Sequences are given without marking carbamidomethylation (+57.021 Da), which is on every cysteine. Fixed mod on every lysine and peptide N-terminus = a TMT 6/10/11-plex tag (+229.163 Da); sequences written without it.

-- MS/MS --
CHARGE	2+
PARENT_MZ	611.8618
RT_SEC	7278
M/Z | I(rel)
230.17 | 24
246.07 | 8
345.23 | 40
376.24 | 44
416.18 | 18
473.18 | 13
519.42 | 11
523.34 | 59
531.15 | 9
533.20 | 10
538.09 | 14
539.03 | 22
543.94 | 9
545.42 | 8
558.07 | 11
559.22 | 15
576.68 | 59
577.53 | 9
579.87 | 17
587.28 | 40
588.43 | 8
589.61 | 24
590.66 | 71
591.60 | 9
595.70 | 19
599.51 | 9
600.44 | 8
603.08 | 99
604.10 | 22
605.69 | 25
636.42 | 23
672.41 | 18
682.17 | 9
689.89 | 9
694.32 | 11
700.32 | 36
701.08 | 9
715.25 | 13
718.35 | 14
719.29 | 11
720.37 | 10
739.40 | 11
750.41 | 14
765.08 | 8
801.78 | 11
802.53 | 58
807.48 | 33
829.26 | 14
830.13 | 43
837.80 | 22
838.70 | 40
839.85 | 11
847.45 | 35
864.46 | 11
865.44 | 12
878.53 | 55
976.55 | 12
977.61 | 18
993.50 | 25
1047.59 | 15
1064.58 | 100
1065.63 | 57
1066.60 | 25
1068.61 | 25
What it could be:
1) DAGNIFK | confident
Modifications: only the fixed ones | Formula: C50[13C]8H93N11[15N]2O15 | Monoisotopic mass: 1221.7123 Da | Bonds covered: 6 of 6 | Organism: Rattus norvegicus | Precursor neutral mass: 1221.709 Da | Termini: one end was not made by the enzyme
Fragment matches: 376.24: y1, 523.34: y2, 636.42: y3, 750.41: y4, 807.48: y5, 878.53: y6, 345.23: b1, 416.18: b2, 473.18: b3, 587.28: b4, 700.32: b5, 847.45: b6, 672.41: a5, 603.08: p-H2O++, 588.43: b4 isotope

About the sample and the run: The sample comes from Rattus norvegicus. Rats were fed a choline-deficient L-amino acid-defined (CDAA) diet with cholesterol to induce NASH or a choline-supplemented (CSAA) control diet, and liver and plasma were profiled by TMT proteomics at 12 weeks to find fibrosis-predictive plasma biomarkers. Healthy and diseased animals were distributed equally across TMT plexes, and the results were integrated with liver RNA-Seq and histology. Sample conditions: strain: Han Wistar (RjHan:WI); time: 12 weeks on diet; diet: CDAA and CSAA animals mixed in one TMT plex. The protein sample was treated with trypsin for digestion. For these measurements the instrument was Orbitrap Fusion Lumos and fragmentation was done by CID. Low-resolution MS/MS; allow 0.5 m/z on fragment masses.